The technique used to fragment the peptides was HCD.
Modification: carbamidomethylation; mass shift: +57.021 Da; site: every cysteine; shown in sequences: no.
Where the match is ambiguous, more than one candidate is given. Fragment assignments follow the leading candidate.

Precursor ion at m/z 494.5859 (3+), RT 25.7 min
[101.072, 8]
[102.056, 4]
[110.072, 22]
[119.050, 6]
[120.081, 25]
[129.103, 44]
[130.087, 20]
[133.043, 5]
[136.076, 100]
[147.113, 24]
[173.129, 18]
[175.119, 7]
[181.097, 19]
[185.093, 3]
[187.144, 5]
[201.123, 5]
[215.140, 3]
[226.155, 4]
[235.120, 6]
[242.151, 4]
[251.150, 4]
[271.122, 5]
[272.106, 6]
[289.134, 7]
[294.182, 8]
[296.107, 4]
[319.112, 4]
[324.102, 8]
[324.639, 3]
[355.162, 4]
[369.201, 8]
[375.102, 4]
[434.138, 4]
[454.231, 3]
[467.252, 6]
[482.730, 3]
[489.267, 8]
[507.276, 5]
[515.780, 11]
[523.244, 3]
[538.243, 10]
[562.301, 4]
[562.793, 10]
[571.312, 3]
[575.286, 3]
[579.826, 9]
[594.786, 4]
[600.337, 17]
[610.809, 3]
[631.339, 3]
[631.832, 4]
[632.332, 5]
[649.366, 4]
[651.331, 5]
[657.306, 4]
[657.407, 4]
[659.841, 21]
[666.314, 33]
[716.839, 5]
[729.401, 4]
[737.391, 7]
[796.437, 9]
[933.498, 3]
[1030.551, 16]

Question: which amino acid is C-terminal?
K (lysine).

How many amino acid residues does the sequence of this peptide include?
11 residues.

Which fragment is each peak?
101.072 -> immonium Q, 110.072 -> immonium H, 120.081 -> immonium F, 129.103 -> y1-H2O, 130.087 -> y1-NH3, 133.043 -> immonium C(cam), 136.076 -> immonium Y, 147.113 -> y1, 226.155 -> internal KP, 235.120 -> internal PH, 242.151 -> internal QL, 289.134 -> internal CK, 294.182 -> y2, 296.107 -> a2, 324.102 -> b2, 467.252 -> y7++, 515.780 -> y8++, 523.244 -> internal CKPH, 538.243 -> b8++, 571.312 -> y9-NH3++, 579.826 -> y9++, 594.786 -> b9++, 649.366 -> y5, 651.331 -> y10-NH3++, 659.841 -> y10++, 796.437 -> y6, 933.498 -> y7, 1030.551 -> y8

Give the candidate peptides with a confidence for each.
YCKPHFNQLFK
Probability: 0.99